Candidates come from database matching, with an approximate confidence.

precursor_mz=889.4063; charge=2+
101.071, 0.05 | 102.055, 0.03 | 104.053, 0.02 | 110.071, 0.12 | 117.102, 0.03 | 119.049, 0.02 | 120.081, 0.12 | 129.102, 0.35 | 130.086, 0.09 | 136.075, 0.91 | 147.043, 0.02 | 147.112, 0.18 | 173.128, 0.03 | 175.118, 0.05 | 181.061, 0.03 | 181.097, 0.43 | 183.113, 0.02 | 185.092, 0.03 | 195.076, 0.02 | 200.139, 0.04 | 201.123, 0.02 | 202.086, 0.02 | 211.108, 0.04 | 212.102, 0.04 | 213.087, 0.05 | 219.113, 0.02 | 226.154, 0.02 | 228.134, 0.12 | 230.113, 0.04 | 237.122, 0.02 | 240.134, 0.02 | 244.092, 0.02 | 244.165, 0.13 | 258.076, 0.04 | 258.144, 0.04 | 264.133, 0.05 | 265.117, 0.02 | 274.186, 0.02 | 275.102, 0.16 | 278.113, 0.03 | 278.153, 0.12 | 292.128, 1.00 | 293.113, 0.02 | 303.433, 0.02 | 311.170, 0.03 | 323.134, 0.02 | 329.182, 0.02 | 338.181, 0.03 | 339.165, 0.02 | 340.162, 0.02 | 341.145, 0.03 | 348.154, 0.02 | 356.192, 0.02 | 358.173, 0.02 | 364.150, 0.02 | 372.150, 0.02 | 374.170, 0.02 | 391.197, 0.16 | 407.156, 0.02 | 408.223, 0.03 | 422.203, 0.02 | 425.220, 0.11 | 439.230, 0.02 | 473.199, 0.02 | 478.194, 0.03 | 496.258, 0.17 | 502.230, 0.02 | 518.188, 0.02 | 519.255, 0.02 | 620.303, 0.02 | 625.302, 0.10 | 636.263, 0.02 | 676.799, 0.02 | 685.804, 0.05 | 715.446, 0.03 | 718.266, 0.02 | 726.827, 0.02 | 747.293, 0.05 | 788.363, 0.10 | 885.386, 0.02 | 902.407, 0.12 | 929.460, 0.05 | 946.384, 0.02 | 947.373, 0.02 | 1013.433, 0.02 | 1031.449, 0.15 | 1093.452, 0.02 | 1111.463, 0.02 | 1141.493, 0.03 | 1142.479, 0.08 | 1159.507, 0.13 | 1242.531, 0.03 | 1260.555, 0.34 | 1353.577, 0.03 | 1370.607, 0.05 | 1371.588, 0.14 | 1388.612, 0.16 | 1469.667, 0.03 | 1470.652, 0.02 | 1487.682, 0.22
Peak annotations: none
Sequence: no confident match
Precursor neutral mass: 1776.798 Da

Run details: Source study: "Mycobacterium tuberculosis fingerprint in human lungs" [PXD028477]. The study covers Homo sapiens and Mycobacterium tuberculosis H37Rv. Experimental condition: material: exhaled breath condensate; extract: total protein, trypsin digest. The proteins had been digested by trypsin. MS instrument: Q Exactive HF-X.